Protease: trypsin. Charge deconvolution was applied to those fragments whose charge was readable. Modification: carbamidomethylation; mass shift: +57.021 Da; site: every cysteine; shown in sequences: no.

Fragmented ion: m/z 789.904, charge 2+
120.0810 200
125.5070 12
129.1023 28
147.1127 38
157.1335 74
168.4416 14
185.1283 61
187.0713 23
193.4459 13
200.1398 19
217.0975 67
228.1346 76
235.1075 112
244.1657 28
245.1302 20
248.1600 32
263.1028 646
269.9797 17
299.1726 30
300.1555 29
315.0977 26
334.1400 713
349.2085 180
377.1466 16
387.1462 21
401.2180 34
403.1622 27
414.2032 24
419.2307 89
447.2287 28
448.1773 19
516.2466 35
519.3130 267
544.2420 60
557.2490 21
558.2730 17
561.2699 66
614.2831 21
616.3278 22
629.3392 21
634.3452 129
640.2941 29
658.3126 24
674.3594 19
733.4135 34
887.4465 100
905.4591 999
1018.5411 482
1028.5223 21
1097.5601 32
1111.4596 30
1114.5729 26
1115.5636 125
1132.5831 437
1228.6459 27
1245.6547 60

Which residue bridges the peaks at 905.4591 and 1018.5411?
The gap is 113.0820, which matches leucine or isoleucine (L/I), residue mass 113.0841.

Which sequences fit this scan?
FDALNLN(deam)GVDGLTTK (high, 98%)

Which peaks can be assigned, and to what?
y9 = 905.4591; b3 = 334.1400; b2 = 263.1028; y10 = 1018.5411; y11 = 1132.5831; y5 = 519.3130; imm(F) = 120.0810; y3 = 349.2085; y6 = 634.3452; y11-NH3 = 1115.5636; a2 = 235.1075; y9-H2O = 887.4465; a4 = 419.2307; internal LN = 228.1346; internal AL-CO = 157.1335; b5 = 561.2699; internal AL = 185.1283; b5-NH3 = 544.2420; y12 = 1245.6547; y1 = 147.1127; y7 = 733.4135; y2 = 248.1600; internal ALN = 299.1726; internal DAL = 300.1555; b4 = 447.2287; y1-H2O = 129.1023; y12-NH3 = 1228.6459; y11-H2O = 1114.5729; internal DA = 187.0713; y6-H2O = 616.3278; b6 = 674.3594; internal LN-CO = 200.1398

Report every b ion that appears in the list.
b2, b3, b4, b5 and b6.